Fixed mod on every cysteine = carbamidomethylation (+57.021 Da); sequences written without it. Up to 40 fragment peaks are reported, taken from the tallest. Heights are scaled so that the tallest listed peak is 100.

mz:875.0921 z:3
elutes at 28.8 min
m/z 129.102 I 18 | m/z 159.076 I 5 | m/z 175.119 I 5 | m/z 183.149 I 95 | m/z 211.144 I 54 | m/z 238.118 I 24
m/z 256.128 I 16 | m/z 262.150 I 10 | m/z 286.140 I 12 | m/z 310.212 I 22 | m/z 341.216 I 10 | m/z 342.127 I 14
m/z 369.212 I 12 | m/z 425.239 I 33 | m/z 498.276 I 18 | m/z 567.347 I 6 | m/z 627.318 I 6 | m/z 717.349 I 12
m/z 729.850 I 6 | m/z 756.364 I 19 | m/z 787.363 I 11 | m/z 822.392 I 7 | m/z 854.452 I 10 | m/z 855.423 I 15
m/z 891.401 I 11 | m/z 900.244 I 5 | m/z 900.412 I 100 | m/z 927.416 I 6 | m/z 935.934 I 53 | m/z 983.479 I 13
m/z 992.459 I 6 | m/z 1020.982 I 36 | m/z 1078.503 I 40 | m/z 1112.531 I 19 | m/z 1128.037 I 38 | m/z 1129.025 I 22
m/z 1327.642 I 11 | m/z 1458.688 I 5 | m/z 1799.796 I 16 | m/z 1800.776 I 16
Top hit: GTPIVDGLAPEDMSKEQVEEHVSR
Confidence in the match: 99%
Mods: none
Chemical formula: C110H179N31O41S
Precursor mass error: -1.9 ppm
Intensity explained: 89%
Bond coverage: 19 of 23
From protein: Dynein regulatory complex subunit 4 (GAS8, O95995)
Location: 14-37
Stretches of unproven order: G1-T2, P10-E11, S14-K15, H21-V22
Peaks accounted for: 159.076 = b2, 175.119 = y1, 183.149 = internal-PI-CO, 211.144 = internal-PI, 238.118 = b3-H2O, 256.128 = b3, 262.150 = y2, 286.140 = internal-DGL, 310.212 = internal-PIV, 341.216 = a4, 342.127 = internal-PED, 369.212 = b4, 425.239 = internal-PIVD, 498.276 = y4, 627.318 = y5, 729.850 = y12(2+), 756.364 = y6, 787.363 = y13(2+), 855.423 = y7, 891.401 = y15-H2O(2+), 900.412 = y15(2+), 927.416 = y16-NH3(2+), 935.934 = y16(2+), 983.479 = y8, 992.459 = y17(2+), 1020.982 = y18(2+), 1078.503 = y19(2+), 1112.531 = y9, 1128.037 = y20(2+), 1327.642 = y11, 1458.688 = y12, 1799.796 = y15

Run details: Sample: Homo sapiens. The sample: material: ejaculated spermatozoa. Enzyme: trypsin. The peptide ions were fragmented by HCD.